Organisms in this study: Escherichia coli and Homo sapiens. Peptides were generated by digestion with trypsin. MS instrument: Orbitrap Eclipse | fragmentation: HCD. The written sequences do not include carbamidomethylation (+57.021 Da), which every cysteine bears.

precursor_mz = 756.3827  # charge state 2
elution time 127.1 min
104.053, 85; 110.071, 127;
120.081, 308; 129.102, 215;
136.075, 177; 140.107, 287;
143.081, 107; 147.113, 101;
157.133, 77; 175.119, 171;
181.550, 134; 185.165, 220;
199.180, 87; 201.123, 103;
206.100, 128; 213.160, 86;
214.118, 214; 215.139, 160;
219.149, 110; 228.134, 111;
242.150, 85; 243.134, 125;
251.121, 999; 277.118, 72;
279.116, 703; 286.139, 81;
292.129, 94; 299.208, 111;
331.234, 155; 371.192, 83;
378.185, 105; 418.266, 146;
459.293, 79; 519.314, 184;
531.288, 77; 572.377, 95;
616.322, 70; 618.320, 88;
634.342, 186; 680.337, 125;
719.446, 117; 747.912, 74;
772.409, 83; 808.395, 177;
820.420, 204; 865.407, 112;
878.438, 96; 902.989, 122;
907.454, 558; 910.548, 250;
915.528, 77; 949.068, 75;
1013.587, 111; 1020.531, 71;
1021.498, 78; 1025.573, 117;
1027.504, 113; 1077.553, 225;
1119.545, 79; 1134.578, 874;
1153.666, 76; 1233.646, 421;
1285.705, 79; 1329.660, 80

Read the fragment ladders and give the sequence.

The precursor is at m/z 756.3827, its charge is 2+, and its neutral mass is 1510.751 Da.

y ladder from the C-terminus, baseline water + proton = 19.018:
y1 147.113: +128.095 = K
y ion 331.234: +184.121 = a gap (could be A + L/I, in either order)
y ion 418.266: +87.032 = S
y ion 519.314: +101.048 = T
y ion 634.342: +115.028 = D
y ion 820.420: +186.078 = W
y ion 907.454: +87.034 = S
y ion 1020.531: +113.077 = L/I
y ion 1077.553: +57.022 = G
y ion 1134.578: +57.025 = G
y ion 1233.646: +99.068 = V
End of the y ladder to MH+: 278.11 = a gap (could be F + M, in either order)

b ions in order from the N-terminus, measured from a proton (1.007):
b2 279.116: +278.109 = a gap (could be D + Y, or F + M, in either order)
b3 378.185: +99.069 = V

Partial sequence: {278.109}VGGLSWDTS{184.121}K. Read L as L or I.

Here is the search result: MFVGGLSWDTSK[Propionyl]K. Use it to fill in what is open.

MF accounts for the 278.109 gap (calc. 278.109).
K[Propionyl] accounts for the 184.121 gap (calc. 184.121).
Calculated mass 1510.749 Da; observed 1510.751 Da.

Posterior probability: 90%
Peak identities: Imm-M 104.053, Imm-F 120.081, y1-H2O 129.102, y1 147.113, int(LS) 201.123, int(VGG) 214.118, int(GGL) 228.134, a2 251.121, b2 279.116, y2 331.234, b3 378.185, y3 418.266, y4 519.314, y5 634.342, y6 820.420, y7 907.454, y8 1020.531, y9 1077.553, y10 1134.578, y11 1233.646